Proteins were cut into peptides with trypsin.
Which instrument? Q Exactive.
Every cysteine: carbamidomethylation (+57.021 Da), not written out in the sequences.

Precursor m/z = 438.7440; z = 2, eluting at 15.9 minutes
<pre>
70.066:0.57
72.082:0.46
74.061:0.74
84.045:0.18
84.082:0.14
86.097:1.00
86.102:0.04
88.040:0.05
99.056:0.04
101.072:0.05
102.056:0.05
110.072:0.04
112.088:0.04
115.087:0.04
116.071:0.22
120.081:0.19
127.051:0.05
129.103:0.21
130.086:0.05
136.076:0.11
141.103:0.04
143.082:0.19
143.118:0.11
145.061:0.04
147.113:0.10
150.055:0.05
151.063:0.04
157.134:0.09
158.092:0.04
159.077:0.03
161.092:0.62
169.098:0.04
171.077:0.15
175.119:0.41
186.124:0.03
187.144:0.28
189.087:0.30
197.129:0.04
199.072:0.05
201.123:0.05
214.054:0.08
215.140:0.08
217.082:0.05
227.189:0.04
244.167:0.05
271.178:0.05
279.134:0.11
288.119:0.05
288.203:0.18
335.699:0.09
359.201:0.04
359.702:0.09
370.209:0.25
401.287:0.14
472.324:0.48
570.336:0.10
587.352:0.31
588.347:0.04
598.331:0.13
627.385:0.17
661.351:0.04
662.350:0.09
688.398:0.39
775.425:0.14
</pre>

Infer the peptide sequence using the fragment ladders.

Given a precursor m/z of 438.7440 and a charge of 2+, the neutral mass equals 875.473 Da.

y ladder (C-terminus first), start = water + proton (19.018):
y1 175.119: +156.101 = R
y2 288.203: +113.084 = L/I
y3 401.287: +113.084 = L/I
y4 472.324: +71.037 = A
y5 587.352: +115.028 = D
y6 688.398: +101.046 = T
y7 775.425: +87.027 = S
Delta mass, final y ion to intact peptide (MH+): 101.06 = T

TSTDAIIR, calculated mass 875.471 Da, is the peptide that was matched. Caveat: nothing in these steps tells L from I.

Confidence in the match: 0.99
Fragment ions: y1 (175.119), y2 (288.203), y3 (401.287), y4 (472.324), y5 (587.352), y6 (688.398), y7 (775.425), b2 (189.087), y1-NH3 (158.092), y2-NH3 (271.178), y6-H2O²⁺ (335.699), b2-H2O (171.077), a1 (74.061), a2 (161.092), int(TD-H2O) (199.072), int(TD) (217.082), int(TDA) (288.119), imm(L/I) (86.097), imm(D) (88.040), imm(R-NH3) (112.088)